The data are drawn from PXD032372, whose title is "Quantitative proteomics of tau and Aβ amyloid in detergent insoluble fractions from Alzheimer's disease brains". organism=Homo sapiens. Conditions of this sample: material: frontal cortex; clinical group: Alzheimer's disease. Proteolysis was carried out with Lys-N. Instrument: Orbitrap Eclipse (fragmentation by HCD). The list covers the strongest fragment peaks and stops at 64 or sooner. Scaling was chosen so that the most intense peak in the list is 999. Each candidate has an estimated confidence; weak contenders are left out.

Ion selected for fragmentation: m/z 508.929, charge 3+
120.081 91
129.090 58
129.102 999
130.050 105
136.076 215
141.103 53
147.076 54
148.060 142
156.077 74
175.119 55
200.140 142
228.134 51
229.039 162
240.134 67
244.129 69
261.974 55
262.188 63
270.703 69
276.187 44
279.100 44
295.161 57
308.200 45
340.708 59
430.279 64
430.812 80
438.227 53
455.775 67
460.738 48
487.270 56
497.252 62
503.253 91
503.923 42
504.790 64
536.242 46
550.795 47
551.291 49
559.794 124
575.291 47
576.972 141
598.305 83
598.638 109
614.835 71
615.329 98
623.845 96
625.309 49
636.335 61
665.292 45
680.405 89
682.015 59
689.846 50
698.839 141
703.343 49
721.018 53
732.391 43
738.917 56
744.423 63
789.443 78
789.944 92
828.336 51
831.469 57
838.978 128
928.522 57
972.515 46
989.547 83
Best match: KARIVEYEKEME (0.99)
Formula: C66H109N17O22S
Matched intensity: 29%
From protein: ATP synthase peripheral stalk subunit d, mitochondrial (ATP5PD, O75947)
Residues: 109-120
Observed mass: 1523.765 Da
Explained peaks: 136.076 (immonium Y); 148.060 (y1); 200.140 (b2); 698.839 (y11^2); 130.050 (y1-H2O); 615.329 (b10-NH3^2); 623.845 (b10^2); 503.253 (parent-NH3^3); 680.405 (b6-NH3); 989.547 (b8); 614.835 (b10-H2O^2); 340.708 (b6-NH3^2); 828.336 (y6); 689.846 (y11-H2O^2); 536.242 (y4); 972.515 (b8-NH3); 665.292 (y5); 279.100 (y2); 276.187 (b5-NH3^2)